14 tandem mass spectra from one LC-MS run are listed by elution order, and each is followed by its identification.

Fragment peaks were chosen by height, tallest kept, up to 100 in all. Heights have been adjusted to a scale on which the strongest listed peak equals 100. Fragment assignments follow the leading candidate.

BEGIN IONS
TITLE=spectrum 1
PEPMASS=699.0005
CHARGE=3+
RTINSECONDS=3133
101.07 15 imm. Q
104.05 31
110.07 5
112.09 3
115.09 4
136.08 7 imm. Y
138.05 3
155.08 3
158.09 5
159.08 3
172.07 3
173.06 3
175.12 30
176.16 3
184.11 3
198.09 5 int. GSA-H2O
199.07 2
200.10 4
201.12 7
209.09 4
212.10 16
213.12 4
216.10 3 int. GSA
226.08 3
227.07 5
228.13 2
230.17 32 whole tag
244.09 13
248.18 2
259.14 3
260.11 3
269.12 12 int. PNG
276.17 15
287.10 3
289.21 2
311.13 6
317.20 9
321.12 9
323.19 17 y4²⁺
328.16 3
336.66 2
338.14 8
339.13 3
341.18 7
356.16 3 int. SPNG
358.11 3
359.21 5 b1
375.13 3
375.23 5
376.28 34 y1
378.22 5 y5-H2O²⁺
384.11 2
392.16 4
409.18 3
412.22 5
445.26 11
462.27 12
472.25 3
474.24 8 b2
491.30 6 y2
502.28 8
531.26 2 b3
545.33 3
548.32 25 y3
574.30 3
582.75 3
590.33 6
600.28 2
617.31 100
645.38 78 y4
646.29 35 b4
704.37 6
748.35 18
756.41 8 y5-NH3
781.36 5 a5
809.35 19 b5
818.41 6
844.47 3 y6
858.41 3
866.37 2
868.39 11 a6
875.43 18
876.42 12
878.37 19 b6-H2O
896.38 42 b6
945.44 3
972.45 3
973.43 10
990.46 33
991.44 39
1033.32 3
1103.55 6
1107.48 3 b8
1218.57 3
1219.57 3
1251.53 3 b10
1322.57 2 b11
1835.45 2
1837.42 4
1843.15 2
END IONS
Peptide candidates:
1. [TMT6plex]-EDGDYSPNGSAQPGDK[TMT6plex] | 0.99
Observed mass: 2093.980 Da

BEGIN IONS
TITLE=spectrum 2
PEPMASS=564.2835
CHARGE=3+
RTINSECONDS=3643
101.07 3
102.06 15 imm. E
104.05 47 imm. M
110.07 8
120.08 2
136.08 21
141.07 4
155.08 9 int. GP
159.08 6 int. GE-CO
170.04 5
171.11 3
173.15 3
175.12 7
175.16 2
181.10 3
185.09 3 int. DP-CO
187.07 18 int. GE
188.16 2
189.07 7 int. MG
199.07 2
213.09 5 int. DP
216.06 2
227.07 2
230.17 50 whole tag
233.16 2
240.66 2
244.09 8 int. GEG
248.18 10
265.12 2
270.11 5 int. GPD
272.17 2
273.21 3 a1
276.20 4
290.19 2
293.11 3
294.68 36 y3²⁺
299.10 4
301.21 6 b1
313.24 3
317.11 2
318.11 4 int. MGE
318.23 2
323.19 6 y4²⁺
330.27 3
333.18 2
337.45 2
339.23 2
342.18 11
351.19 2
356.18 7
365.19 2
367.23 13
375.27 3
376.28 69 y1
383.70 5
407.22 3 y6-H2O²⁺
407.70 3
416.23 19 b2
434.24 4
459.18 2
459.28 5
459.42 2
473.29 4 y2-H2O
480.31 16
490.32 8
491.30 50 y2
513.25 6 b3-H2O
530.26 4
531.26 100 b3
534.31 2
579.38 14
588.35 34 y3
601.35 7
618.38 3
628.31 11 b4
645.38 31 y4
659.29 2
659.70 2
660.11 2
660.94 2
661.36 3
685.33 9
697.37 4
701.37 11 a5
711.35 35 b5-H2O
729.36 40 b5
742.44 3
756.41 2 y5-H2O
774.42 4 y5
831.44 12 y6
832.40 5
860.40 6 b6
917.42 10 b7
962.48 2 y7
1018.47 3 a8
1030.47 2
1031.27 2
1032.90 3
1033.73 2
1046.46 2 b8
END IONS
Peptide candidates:
1. [TMT6plex]-ADDPTMGEGPDK[TMT6plex] | 0.99
Observed mass: 1689.829 Da

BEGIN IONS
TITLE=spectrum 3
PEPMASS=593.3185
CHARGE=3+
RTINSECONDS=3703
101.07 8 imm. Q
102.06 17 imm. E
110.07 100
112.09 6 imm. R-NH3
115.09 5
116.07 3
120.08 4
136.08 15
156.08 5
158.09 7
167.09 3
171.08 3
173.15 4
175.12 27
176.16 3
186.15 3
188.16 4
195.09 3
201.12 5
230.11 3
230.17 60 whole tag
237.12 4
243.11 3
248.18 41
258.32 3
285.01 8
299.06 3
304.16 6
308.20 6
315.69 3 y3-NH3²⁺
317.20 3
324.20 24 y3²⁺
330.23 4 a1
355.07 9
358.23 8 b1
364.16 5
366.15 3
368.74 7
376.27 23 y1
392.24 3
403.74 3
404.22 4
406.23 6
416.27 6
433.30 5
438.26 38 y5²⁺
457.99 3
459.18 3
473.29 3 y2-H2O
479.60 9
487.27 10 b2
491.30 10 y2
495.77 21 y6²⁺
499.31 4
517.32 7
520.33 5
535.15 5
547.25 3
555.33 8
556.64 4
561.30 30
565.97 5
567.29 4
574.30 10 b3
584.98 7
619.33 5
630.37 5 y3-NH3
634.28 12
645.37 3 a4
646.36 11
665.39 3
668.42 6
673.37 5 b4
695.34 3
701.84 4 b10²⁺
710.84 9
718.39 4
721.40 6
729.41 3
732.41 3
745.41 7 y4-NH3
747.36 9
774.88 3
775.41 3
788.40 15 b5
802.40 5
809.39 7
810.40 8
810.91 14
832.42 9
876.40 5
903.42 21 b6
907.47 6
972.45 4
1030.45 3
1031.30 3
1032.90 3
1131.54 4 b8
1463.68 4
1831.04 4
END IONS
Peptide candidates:
1. [TMT6plex]-QESVDDLDRDK[TMT6plex] | 0.90
Observed mass: 1776.934 Da

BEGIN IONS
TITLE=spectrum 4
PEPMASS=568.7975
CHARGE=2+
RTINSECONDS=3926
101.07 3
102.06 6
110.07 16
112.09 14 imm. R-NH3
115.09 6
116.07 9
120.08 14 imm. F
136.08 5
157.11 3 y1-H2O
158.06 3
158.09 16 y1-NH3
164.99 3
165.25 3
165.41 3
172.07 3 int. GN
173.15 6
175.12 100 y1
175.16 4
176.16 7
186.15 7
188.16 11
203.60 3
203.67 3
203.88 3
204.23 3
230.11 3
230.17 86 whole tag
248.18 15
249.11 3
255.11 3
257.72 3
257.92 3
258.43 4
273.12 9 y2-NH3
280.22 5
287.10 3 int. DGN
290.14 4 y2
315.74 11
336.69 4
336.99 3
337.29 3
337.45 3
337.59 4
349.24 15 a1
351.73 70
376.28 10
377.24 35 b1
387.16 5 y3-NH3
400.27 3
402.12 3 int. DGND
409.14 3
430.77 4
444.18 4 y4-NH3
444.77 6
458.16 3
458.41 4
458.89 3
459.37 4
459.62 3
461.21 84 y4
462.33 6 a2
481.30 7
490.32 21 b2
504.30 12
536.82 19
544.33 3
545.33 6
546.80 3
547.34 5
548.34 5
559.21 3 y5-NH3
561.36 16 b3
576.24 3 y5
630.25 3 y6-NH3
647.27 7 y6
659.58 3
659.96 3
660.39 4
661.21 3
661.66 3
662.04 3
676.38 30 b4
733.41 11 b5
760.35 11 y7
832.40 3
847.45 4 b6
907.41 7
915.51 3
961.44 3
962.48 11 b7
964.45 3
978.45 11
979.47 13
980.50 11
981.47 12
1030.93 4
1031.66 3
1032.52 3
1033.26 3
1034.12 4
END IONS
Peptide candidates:
1. [TMT6plex]-FLADGNDR | 0.99
Observed mass: 1135.580 Da

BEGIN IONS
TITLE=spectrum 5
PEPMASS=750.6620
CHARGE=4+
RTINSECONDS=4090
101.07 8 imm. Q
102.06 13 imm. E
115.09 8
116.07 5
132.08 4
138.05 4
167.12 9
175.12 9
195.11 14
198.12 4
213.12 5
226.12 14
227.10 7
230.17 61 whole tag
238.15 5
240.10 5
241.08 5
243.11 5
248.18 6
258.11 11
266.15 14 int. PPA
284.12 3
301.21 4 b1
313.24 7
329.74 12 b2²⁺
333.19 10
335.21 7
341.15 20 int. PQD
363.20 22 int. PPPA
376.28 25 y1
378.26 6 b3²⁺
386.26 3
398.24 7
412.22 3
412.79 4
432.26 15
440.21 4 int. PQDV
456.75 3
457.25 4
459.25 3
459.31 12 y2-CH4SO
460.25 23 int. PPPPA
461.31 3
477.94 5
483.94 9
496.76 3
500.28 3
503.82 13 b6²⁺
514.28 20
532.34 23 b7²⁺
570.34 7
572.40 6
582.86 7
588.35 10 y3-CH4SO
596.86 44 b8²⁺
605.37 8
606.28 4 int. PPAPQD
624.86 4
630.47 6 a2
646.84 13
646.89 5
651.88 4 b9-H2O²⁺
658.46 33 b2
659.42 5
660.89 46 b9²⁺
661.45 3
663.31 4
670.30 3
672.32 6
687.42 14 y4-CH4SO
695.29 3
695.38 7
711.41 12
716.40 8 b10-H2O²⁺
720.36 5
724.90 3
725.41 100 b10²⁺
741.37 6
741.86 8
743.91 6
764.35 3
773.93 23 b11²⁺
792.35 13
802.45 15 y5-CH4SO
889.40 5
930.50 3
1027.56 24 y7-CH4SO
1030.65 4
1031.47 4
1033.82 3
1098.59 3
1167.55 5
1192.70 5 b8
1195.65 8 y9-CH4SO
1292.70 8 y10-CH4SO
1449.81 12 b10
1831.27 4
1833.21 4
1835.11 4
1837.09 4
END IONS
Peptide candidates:
1. [TMT6plex]-AK[TMT6plex]PPPGGEQEPPPPAPQDVEM[Oxidation]K[TMT6plex] | 0.90
Observed mass: 2998.619 Da

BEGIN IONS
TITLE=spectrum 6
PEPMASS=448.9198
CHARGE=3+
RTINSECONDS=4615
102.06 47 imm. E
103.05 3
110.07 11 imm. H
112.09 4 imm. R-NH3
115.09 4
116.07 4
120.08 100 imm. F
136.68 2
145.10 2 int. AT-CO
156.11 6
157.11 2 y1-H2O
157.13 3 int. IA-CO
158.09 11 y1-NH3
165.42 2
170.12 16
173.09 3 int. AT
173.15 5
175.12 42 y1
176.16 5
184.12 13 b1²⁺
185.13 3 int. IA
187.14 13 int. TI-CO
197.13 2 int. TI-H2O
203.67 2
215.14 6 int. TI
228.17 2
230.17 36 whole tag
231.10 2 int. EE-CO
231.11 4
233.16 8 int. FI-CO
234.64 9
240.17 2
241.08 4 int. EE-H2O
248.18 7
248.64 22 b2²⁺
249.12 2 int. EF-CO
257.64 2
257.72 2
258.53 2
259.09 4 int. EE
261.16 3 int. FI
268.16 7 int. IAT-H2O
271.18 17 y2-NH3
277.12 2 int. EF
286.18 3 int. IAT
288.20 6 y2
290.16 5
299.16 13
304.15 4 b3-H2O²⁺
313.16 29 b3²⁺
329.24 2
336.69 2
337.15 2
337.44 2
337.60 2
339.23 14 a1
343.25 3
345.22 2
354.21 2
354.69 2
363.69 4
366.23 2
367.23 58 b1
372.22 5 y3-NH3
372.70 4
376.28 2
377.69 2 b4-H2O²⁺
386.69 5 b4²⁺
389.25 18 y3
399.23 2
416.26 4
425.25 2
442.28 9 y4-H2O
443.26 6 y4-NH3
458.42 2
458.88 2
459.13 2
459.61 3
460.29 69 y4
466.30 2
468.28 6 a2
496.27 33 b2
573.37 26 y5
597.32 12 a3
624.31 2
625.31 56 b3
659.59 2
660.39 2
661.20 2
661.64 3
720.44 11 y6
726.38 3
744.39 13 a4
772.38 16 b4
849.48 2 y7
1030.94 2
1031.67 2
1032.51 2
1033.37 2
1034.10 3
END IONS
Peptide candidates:
1. [TMT6plex]-HEEFIATIR | 0.99
Observed mass: 1343.738 Da

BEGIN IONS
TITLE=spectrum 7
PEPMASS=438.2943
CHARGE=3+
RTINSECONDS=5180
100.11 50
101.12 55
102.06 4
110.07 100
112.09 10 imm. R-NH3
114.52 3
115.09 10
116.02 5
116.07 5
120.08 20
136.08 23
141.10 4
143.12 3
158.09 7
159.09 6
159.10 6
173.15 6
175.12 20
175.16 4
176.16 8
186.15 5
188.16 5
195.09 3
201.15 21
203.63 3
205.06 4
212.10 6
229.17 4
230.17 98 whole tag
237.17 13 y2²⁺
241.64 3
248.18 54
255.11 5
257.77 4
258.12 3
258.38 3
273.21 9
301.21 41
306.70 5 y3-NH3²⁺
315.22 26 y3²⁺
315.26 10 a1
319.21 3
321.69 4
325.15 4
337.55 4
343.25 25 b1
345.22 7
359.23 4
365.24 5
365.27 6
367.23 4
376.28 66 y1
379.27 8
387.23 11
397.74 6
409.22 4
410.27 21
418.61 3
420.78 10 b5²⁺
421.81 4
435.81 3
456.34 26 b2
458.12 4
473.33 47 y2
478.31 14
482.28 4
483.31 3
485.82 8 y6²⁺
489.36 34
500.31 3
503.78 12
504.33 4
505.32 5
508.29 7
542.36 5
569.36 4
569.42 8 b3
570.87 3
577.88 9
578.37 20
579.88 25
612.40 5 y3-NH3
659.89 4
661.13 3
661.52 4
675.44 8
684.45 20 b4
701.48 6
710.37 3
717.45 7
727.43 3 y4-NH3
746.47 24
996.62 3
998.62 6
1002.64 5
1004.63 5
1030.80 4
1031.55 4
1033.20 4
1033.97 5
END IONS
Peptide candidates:
1. [TMT6plex]-ILLDRPK[TMT6plex] | 0.98
Observed mass: 1311.861 Da

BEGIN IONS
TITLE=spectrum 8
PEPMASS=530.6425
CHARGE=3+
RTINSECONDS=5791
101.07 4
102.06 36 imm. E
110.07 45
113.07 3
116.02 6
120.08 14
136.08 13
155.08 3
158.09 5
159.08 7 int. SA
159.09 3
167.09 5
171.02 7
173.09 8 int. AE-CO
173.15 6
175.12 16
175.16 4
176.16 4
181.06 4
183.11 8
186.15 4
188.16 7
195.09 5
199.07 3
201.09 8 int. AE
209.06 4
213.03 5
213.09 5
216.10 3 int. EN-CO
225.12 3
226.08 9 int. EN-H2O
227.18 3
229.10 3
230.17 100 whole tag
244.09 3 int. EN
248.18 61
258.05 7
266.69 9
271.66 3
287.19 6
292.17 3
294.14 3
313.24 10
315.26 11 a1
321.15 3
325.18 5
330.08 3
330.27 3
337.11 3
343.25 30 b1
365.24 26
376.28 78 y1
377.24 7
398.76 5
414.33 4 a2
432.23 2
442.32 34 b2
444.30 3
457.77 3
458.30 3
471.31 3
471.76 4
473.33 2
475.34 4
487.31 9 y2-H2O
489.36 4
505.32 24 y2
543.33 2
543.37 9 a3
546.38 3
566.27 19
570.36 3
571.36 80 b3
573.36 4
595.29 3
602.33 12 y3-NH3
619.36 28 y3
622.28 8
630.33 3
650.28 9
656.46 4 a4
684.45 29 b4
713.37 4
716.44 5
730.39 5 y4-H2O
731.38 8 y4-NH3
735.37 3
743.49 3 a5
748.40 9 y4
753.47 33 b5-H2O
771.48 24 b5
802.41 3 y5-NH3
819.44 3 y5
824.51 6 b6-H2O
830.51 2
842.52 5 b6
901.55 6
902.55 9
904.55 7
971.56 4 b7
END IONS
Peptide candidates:
1. [TMT6plex]-LVELSAENEK[TMT6plex] | 0.99
Observed mass: 1588.906 Da

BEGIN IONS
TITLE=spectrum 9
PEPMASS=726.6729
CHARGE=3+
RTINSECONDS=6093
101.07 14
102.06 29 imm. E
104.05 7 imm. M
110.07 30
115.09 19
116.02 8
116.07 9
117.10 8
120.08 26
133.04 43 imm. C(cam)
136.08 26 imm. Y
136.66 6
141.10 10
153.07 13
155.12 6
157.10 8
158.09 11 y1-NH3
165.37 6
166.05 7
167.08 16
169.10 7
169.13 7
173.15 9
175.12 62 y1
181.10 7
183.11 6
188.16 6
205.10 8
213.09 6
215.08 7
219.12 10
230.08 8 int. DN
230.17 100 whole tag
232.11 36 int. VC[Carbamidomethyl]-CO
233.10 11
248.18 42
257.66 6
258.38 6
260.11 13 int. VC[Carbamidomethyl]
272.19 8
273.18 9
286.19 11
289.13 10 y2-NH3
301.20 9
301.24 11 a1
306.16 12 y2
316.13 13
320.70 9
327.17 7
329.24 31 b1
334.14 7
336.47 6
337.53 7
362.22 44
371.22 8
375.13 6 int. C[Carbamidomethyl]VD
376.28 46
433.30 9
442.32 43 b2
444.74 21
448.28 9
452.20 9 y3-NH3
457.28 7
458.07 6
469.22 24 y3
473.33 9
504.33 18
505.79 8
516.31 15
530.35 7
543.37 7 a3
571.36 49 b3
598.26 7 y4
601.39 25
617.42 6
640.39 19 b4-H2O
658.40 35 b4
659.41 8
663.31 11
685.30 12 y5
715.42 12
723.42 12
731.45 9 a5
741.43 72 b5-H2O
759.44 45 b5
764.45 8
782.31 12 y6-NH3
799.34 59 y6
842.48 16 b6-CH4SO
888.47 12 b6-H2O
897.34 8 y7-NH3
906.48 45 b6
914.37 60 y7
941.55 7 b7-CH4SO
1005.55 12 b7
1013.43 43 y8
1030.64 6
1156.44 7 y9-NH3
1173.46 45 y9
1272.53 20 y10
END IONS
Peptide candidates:
1. [TMT6plex]-VLESTM[Oxidation]VC[Carbamidomethyl]VDNSEYMR | 0.99
Observed mass: 2176.997 Da

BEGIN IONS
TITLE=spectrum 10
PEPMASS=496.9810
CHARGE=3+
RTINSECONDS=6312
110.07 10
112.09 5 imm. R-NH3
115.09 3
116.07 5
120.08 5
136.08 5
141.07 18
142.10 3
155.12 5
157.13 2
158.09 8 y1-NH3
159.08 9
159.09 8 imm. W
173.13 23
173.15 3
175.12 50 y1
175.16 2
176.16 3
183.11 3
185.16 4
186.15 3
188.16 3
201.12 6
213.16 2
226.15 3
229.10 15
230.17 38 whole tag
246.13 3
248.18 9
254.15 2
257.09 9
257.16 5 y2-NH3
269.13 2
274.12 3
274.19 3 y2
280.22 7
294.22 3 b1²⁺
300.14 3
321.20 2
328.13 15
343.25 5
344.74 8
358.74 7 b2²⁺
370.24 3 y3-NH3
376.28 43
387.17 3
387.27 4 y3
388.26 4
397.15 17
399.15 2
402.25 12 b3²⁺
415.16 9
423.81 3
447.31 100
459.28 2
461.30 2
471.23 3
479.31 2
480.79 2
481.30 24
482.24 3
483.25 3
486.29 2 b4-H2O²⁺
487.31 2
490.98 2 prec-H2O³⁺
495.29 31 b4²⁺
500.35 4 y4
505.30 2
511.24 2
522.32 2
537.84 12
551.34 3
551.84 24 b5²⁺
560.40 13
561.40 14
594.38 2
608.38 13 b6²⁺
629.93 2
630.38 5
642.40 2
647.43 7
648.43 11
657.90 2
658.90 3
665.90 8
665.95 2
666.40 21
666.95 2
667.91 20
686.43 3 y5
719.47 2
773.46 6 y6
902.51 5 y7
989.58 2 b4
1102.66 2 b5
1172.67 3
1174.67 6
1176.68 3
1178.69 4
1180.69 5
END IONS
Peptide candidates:
1. [TMT6plex]-K[TMT6plex]ESWILVR | 0.99
Observed mass: 1487.921 Da

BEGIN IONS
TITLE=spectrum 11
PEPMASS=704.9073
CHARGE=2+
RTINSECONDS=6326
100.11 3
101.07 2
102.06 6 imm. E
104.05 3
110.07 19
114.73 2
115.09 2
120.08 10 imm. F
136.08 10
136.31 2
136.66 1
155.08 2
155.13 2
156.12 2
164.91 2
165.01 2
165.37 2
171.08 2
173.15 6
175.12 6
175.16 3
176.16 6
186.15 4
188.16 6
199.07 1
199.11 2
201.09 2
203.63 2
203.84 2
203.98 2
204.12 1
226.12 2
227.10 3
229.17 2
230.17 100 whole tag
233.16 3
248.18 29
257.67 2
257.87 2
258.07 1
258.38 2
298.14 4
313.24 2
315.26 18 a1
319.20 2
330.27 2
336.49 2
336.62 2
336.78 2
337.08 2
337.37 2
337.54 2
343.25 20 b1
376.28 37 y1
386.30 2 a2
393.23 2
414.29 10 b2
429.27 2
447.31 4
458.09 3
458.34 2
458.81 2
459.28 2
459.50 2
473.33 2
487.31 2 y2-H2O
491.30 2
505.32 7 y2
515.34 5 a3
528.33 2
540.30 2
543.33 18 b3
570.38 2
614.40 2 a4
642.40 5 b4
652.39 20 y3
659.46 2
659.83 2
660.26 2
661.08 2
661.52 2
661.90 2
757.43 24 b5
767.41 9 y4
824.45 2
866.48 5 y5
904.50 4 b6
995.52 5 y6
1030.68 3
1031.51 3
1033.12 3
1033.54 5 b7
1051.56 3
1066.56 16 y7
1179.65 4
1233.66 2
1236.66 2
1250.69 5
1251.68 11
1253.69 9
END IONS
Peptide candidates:
1. [TMT6plex]-IAEVDFEK[TMT6plex] | 0.99
Observed mass: 1407.800 Da

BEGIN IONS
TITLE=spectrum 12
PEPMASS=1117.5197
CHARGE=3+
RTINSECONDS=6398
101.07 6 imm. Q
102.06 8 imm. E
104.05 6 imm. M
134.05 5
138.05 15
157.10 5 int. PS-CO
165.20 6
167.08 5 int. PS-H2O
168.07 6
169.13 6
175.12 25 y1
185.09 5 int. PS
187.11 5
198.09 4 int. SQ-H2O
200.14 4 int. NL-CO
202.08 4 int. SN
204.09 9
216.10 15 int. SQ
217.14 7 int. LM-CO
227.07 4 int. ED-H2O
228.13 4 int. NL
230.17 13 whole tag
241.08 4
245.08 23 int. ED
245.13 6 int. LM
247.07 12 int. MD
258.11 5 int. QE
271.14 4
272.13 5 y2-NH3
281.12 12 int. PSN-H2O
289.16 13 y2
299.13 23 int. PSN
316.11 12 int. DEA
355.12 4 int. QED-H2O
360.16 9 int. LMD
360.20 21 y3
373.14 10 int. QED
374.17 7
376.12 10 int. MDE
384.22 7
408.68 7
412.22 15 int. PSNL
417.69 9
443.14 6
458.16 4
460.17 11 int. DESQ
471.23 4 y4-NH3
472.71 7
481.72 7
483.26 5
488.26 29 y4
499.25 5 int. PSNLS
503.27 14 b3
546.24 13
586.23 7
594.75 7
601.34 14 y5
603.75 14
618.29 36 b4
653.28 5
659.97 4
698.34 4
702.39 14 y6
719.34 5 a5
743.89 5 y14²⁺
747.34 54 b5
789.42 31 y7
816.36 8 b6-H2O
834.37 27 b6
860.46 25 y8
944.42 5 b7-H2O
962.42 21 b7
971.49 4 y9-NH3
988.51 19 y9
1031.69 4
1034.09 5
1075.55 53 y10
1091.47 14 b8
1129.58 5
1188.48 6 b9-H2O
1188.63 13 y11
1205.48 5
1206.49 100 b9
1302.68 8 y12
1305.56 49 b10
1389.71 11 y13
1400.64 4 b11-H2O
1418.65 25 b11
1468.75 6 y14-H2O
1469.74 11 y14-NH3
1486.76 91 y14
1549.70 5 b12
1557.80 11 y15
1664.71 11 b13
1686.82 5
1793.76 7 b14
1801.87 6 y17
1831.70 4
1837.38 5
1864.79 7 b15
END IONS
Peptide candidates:
1. [TMT6plex]-SGEDESQEDVLMDEAPSNLSQASTLQANR | 0.99
Observed mass: 3349.537 Da

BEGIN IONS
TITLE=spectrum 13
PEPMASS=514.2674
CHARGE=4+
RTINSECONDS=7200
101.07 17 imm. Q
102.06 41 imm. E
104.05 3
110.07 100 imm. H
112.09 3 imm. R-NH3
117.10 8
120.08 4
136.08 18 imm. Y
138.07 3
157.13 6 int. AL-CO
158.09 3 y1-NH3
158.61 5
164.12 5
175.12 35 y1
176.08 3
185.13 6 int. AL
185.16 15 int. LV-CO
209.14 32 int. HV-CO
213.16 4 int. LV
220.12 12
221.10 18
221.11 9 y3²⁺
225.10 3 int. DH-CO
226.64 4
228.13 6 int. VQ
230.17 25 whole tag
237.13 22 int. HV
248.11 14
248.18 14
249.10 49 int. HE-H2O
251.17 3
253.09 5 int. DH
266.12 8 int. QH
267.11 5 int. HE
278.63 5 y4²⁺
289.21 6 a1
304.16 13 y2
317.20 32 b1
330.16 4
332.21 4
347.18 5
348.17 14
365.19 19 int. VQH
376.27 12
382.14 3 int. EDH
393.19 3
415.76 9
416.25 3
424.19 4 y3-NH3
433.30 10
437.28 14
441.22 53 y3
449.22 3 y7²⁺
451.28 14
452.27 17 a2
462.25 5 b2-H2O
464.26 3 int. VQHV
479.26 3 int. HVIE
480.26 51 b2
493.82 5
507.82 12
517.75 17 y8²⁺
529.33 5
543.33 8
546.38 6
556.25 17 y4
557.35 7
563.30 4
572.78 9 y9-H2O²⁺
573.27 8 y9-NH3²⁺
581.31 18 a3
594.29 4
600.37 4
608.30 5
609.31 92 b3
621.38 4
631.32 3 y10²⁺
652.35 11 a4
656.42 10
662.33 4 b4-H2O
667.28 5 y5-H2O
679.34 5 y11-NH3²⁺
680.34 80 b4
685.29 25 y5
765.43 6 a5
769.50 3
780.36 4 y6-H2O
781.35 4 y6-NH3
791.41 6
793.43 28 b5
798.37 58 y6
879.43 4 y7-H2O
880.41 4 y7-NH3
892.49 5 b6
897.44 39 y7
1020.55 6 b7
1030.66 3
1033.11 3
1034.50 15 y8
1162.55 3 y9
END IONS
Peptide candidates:
1. [TMT6plex]-SYEALVQHVIEDHER | 0.99
Observed mass: 2053.040 Da

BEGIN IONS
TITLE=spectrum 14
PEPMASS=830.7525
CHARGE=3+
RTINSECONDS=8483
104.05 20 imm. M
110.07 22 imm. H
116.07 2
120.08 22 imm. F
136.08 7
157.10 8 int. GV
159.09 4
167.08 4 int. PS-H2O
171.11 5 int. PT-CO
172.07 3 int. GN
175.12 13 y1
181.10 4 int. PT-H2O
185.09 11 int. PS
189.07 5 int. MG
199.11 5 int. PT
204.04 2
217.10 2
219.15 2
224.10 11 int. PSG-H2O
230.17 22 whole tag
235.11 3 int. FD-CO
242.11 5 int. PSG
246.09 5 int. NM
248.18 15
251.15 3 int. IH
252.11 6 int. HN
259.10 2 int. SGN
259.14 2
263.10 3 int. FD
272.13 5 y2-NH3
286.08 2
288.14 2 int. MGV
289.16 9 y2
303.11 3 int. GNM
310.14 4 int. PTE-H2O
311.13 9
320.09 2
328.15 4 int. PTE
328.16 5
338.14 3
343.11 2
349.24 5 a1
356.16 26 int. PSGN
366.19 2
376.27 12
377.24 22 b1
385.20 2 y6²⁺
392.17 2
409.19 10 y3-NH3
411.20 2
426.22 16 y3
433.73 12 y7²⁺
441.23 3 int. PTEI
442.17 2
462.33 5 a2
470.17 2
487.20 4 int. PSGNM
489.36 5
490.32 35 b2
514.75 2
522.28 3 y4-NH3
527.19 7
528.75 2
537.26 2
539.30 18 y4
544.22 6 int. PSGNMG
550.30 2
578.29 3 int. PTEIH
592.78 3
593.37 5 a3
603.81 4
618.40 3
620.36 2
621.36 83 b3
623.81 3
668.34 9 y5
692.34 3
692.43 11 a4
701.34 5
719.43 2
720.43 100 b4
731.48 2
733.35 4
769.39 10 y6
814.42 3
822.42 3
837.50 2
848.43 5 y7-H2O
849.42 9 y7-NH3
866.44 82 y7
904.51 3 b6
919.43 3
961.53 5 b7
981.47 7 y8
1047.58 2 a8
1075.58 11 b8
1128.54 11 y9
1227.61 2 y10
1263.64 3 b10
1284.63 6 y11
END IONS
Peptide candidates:
1. [TMT6plex]-FIMVPSGNMGVFDPTEIHNR | 0.99
Observed mass: 2489.236 Da

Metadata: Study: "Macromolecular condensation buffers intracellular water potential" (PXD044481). The sample was sourced from Mus musculus. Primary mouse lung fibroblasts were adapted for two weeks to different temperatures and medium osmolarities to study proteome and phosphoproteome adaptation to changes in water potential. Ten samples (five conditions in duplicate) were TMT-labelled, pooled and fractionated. Experimental condition: material: primary lung fibroblasts; tmt channels: control, hypoosmotic, hyperosmotic, low temperature, high temperature (duplicates) mixed in one run. Digestion: trypsin. Precursors were fragmented using HCD; instrument: Q Exactive.